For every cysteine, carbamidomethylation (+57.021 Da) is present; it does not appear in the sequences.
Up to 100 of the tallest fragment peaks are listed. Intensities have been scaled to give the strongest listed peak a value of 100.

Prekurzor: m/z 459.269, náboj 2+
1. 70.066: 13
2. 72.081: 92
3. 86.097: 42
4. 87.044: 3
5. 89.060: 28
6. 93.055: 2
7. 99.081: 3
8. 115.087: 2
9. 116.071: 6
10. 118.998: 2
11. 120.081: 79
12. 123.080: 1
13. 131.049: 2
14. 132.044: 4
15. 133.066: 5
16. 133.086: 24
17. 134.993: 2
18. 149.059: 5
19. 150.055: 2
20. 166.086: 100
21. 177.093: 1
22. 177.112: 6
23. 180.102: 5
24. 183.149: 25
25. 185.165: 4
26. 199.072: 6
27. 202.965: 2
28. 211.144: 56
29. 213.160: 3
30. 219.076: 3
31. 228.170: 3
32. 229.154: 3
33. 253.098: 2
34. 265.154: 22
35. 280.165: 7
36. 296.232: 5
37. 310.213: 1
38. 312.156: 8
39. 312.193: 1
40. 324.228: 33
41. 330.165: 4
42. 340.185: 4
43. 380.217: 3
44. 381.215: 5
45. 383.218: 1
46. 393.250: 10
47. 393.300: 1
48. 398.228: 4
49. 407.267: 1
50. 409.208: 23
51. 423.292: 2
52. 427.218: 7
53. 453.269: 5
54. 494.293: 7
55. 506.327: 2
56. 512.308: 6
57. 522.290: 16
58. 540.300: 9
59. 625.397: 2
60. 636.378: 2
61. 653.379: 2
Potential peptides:
  ESLPLIVF, probability 95%
PTMs: none
Elemental formula: C45H72N8O12
Calculated mass: 916.5270 Da
Source protein: Small ribosomal subunit protein eS4B (RPS4B, P0CX36)
Measured neutral mass: 916.523 Da
Specificity: one end was not made by the enzyme
Stretches of unproven order: E1-L3
Marked peaks:
  70.066 Imm-P
  72.081 Imm-V
  86.097 Imm-L/I
  120.081 Imm-F
  166.086 y1
  183.149 internal-LP-CO
  185.165 internal-IV-CO
  199.072 b2-H2O
  211.144 internal-LP
  213.160 internal-IV
  265.154 y2
  312.156 b3-H2O
  324.228 internal-LPL
  330.165 b3
  409.208 b4-H2O
  423.292 internal-PLIV
  427.218 b4
  512.308 a5
  522.290 b5-H2O
  540.300 b5
  653.379 b6

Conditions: Organisms in this study: Chlamydomonas reinhardtii and Saccharomyces cerevisiae. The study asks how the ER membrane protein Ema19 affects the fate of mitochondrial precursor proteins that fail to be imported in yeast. Sample details: material: cell lysate; medium: full medium with 2% glucose; extract: GFP-Trap co-immunoprecipitation, on-bead tryptic digest. Cleavage enzyme: trypsin. Spectra from Q Exactive HF. Fragments with a clear isotope pattern were recalculated as singly charged ions.